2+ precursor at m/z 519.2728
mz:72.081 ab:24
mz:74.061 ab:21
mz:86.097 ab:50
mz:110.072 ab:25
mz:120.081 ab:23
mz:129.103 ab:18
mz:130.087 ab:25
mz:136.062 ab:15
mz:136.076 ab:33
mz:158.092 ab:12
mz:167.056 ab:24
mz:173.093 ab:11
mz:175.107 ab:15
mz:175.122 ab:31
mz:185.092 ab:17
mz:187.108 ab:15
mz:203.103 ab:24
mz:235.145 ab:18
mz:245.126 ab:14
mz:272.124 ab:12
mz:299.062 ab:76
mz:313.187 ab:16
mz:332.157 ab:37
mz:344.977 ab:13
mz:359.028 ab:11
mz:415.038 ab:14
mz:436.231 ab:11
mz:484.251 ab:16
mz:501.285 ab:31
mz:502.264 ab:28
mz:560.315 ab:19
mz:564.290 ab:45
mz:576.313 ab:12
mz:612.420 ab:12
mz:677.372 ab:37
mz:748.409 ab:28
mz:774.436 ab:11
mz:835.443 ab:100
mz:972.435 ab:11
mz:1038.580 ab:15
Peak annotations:
74.061 a1
86.097 immonium L/I
120.081 immonium F
175.107 a2
185.092 b2-18
203.103 b2
272.124 b3-18
313.187 int. AIQ
436.231 y3
564.290 y4
677.372 y5
748.409 y6
835.443 y7
Best candidate: TTSAIQNRF
Confidence: confident
Mods: none | Elemental formula: C44H72N14O15 | Monoisotopic mass: 1036.5302 Da | Precursor mass error: +0.9 ppm | Explained intensity: 41% | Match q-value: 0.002 | Protein: ATP-citrate synthase (ACLY, P53396) | Protein positions: 21-29 | Taxon: Homo sapiens

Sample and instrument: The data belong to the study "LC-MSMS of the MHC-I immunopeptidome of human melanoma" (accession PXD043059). Organism of origin: Homo sapiens. Recorded for this sample: extract: MHC class I immunoprecipitated peptides. Enzyme: none (no digestion step). Acquisition was done on orbitrap.